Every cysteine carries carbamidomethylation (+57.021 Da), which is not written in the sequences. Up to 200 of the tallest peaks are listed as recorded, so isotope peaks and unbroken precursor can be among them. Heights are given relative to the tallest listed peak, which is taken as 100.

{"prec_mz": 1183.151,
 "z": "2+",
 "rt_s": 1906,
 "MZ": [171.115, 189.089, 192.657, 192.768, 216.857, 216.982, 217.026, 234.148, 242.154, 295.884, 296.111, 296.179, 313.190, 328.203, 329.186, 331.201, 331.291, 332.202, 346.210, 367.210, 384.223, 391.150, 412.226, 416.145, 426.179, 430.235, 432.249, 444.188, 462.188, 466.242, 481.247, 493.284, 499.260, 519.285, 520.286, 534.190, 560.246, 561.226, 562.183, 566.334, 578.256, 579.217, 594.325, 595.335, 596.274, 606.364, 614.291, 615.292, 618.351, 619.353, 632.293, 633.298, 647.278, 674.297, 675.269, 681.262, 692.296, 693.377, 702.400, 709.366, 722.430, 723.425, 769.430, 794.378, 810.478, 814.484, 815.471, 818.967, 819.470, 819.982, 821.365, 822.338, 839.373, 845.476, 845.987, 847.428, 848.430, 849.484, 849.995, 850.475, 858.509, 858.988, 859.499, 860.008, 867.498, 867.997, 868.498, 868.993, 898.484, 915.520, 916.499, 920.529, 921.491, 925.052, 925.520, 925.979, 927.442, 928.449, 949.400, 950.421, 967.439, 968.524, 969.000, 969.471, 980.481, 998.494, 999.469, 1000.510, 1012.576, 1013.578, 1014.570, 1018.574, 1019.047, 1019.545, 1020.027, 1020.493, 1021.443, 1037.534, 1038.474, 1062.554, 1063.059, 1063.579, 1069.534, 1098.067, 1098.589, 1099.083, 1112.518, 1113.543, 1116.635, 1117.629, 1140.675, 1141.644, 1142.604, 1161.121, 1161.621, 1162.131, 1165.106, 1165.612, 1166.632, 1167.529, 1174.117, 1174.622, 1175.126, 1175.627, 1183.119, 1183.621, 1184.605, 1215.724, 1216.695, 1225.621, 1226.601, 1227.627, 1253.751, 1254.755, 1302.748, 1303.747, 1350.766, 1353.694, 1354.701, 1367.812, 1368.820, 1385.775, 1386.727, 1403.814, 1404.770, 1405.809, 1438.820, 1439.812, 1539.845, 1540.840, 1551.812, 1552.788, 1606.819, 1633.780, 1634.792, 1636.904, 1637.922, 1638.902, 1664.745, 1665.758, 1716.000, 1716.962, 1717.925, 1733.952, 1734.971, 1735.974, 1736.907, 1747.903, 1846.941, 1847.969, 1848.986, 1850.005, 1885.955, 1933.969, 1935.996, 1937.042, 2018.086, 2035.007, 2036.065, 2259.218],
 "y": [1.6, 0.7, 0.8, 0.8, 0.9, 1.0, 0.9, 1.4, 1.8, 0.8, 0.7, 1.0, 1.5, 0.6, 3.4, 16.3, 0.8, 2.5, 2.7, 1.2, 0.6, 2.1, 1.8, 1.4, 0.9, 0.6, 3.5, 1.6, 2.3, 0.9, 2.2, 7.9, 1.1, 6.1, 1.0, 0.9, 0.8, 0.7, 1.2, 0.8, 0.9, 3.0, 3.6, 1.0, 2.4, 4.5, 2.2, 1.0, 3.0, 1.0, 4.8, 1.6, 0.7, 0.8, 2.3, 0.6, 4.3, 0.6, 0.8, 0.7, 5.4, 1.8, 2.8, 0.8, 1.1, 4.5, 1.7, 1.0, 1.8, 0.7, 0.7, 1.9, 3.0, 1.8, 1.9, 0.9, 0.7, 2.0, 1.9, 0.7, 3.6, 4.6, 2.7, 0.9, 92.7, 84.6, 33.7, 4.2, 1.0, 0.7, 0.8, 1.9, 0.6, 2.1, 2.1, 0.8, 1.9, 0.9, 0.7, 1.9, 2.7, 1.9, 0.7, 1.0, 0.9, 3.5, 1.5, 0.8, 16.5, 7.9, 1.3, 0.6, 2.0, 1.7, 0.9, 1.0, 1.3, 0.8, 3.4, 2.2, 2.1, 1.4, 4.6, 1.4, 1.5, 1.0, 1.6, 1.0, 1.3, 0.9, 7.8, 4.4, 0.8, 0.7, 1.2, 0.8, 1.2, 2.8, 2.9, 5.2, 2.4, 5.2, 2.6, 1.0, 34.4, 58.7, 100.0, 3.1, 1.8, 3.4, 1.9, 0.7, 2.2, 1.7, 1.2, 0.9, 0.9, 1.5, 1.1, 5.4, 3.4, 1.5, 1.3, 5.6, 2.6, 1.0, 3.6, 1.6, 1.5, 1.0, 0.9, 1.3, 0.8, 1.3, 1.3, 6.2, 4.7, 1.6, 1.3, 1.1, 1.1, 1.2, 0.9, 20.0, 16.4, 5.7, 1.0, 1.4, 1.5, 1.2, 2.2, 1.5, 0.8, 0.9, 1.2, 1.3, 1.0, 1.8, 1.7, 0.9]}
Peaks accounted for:
| m/z | ion |
|---|---|
| 234.15 | y2 +SK |
| 331.20 | y3 +P |
| 432.25 | y4 +T |
| 519.29 | y5 +S |
| 618.35 | y6 +V |
| 814.48 | y8 +PV |
| 915.52 | y9 +T |
| 1012.58 | y10 +P |
| 1140.68 | y11 +K |
| 1253.75 | y12 +I |
| 1367.81 | y13 +N |
| 1438.82 | y14 +A |
| 1539.85 | y15 +T |
| 1636.90 | y16 +P |
| 818.97 | y16 2+ |
| 1733.95 | y17 +P |
| 867.50 | y17 2+ |
| 1848.99 | y18 +D |
| 968.52 | y19 2+ +S |
| 1019.05 | y20 2+ +T |
| 1062.55 | y21 2+ +S |
| 1098.07 | y22 2+ +A |
| 171.12 | b2 +GI |
| 242.15 | b3 +A |
| 329.19 | b4 +S |
| 430.24 | b5 +T |
| 632.29 | b7 +SD |
| 927.44 | b10 +PPT |
| 998.49 | b11 +A |
| 1112.52 | b12 +N |
| 1225.62 | b13 +I |
| 1353.69 | b14 +K |
| 1551.81 | b16 +PT |
| 1747.90 | b18 +PV |
| 313.19 | y3-H2O |
| 898.48 | y9-NH3 |
| 1350.77 | y13-NH3 |
| 1716.00 | y17-H2O |
| 1716.96 | y17-NH3 |
| 858.51 | y17-H2O 2+ |
| 858.99 | y17-NH3 2+ |
| 916.50 | y18-NH3 2+ |
| 412.23 | b5-H2O |
| 499.26 | b6-H2O |
| 614.29 | b7-H2O |
| 980.48 | b11-H2O |
| 2018.09 | b21-NH3 |
| 1174.12 | parent-H2O 2+ |
| 1174.62 | parent-NH3 2+ |
| 189.09 | int(ST) |
| 391.15 | int(STSD) |
| 481.25 | int(PPTAN) |
| 594.33 | int(PPTANI) |
| 332.20 | y3 isotope |
| 520.29 | y5 isotope |
| 615.29 | b7-H2O isotope |
| 619.35 | y6 isotope |
| 633.30 | b7 isotope |
| 819.47 | y16 2+ isotope |
| 868.00 | y17 2+ isotope |
| 868.50 | y17 2+ 2nd isotope |
| 868.99 | y17 2+ 3rd isotope |
| 928.45 | b10 isotope |
| 1013.58 | y10 isotope |
| 1019.55 | y20 2+ isotope |
| 1063.06 | y21 2+ isotope |
| 1175.13 | parent-NH3 2+ isotope |
| 1175.63 | parent-NH3 2+ 2nd isotope |
| 1254.76 | y12 isotope |
| 1354.70 | b14 isotope |
| 1368.82 | y13 isotope |
| 1439.81 | y14 isotope |
| 1540.84 | y15 isotope |
| 1850.01 | y18 isotope |
Proposed peptide: GIASTSDPPTANIKPTPVVSTPSK 0.99
Modified residues: none
Calculated monoisotopic mass: 2364.2537 Da
Intensity explained: 51%
From protein: Nucleoprotein TPR (TPR, P12270)
Organism: Homo sapiens

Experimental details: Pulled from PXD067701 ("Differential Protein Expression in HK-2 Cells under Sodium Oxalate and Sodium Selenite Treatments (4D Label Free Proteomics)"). The sample analysed here came from Homo sapiens. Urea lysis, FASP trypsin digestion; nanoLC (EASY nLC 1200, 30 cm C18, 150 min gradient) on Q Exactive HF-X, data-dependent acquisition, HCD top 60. Sample conditions: strain: HK-2; material: cells. The enzyme used for digestion was trypsin. Fragmentation used: HCD.